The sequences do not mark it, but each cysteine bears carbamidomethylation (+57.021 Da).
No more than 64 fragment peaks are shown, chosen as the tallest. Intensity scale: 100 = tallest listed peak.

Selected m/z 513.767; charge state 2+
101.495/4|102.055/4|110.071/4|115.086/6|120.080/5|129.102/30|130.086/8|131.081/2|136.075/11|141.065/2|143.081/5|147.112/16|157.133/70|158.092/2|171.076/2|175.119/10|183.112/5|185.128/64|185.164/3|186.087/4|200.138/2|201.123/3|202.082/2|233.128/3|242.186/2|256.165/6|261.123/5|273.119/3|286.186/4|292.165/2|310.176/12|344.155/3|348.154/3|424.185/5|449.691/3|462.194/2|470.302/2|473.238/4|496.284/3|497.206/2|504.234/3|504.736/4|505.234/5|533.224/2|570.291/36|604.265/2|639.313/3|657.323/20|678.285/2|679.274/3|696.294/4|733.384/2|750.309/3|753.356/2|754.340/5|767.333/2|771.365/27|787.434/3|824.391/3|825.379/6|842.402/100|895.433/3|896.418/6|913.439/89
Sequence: IAANSPYYK [secure]
Modifications: none
Formula: C48H71N11O14
Calculated mass: 1025.5182 Da
Intensity explained: 85%
Fragment assignments: 842.402 y_7; 913.439 y_8; 157.133 a_2; 185.128 b_2; 570.291 y_4; 129.102 y_1-H2O; 771.365 y_6; 657.323 y_5; 147.112 y_1; 310.176 y_2; 136.075 immonium Y; 130.086 y_1-NH3; 825.379 y_7-NH3; 256.165 b_3; 896.418 y_8-NH3; 115.086 int(AA-CO); 143.081 int(AA); 261.123 int(PY); 754.340 y_6-NH3; 424.185 int(PYY); 473.238 y_3; 186.087 int(AN); 639.313 y_5-H2O; 824.391 y_7-H2O; 895.433 y_8-H2O; 273.119 int(ANS); 233.128 int(PY-CO); 348.154 int(SPY); 344.155 int(AANS); 753.356 y_6-H2O; 462.194 int(NSPY); 292.165 y_2-H2O; 158.092 int(AN-CO); 202.082 int(NS)

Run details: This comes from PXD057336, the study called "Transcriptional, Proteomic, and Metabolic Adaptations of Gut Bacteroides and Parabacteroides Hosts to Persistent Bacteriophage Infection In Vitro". The digestion used trypsin. Fragmentation: HCD; instrument: Orbitrap Exploris 480.